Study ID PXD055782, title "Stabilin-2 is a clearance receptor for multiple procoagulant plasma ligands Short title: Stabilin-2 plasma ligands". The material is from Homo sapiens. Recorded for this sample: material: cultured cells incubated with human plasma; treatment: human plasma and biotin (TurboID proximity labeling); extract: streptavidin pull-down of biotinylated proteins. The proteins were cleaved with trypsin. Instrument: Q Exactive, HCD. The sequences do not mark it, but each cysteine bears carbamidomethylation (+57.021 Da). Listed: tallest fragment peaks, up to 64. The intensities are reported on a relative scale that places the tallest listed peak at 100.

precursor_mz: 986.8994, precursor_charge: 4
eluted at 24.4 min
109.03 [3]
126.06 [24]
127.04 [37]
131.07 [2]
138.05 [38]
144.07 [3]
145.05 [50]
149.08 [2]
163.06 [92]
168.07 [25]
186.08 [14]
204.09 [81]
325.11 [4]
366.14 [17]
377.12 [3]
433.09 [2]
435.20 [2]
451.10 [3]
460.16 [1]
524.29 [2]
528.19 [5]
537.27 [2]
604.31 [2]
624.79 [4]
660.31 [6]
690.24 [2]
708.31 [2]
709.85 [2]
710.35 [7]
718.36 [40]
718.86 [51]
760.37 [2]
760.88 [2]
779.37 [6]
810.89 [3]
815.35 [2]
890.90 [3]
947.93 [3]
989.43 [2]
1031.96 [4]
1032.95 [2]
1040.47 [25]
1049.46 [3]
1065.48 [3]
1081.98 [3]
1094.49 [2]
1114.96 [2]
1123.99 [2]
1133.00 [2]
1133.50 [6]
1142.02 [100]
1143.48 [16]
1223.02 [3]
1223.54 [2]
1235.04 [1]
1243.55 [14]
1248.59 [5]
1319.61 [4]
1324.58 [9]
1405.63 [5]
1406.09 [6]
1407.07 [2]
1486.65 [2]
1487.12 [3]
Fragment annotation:
435.20: y3 +CQK
708.31: y5 +CI
1094.49: y8 +RTE
1248.59: y10 +PG
624.79: y10++
1319.61: y11 +A
660.31: y11++
709.85: y12++ +V
760.37: y13++ +T
810.89: y14++ +T
890.90: y15++ +C
947.93: y16++ +N
460.16: b4
815.35: b8-NH3
138.05: HexNAc fragment
144.07: HexNAc fragment
168.07: HexNAc-2H2O
186.08: HexNAc-H2O
204.09: HexNAc
366.14: HexHexNAc
528.19: Hex2HexNAc
1040.47: Y0++
1142.02: Y1++
1243.55: Y2++
1324.58: Y3++
1486.65: Y5++
Rank 1: NAN[Glycan:HexNAc2Hex9]CTTVAPGRTECICQK (0.90)
Modified residues: an N-glycan of composition HexNAc2Hex9 on N3 | Error: +1.2 ppm | Share of listed intensity explained: 48% | Protein: Stabilin-2 (STAB2, Q8WWQ8) | Protein's organism: Homo sapiens | Residues whose order the peaks leave open: N1-A2, P9-G10, R11-E13, C14-I15, C16-K18